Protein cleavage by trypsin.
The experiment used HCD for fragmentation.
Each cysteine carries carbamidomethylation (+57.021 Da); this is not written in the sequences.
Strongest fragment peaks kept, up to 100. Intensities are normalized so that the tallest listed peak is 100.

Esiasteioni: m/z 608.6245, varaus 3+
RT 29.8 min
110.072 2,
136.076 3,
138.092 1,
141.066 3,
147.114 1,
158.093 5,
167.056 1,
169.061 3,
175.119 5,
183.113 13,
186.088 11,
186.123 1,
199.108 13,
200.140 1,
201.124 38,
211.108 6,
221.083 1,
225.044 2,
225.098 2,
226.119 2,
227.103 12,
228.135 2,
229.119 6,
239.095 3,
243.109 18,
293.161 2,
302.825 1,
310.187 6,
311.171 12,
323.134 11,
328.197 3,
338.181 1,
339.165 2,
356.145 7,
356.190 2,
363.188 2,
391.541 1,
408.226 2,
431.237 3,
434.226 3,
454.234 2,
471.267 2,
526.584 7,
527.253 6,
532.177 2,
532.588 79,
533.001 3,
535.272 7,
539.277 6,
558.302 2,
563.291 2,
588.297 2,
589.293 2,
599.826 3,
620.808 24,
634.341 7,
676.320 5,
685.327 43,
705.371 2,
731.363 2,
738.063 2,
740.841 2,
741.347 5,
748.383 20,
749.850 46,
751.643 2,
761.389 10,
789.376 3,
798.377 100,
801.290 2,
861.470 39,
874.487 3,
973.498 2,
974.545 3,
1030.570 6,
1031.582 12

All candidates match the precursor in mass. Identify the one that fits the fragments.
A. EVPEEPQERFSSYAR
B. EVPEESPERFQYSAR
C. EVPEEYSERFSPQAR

Answer: C
Matched b and y ions per candidate: 6 for A, 7 for B and 12 for C.

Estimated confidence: 0.99
Assignments:
136.08: imm(Y)
158.09: y1-17
175.12: y1
199.11: internal-PE-28
201.12: a2
211.11: b2-18
226.12: internal-PQ
227.10: internal-PE
229.12: b2
356.15: internal-PEE
431.24: y7^2
471.27: y4
532.59: y13^3
539.28: y9^2
558.30: y5
620.81: y10^2
676.32: y11-18^2
685.33: y11^2
705.37: y6
740.84: y12-18^2
741.35: y12-17^2
749.85: y12^2
789.38: y13-18^2
798.38: y13^2
861.47: y7
973.50: y8-17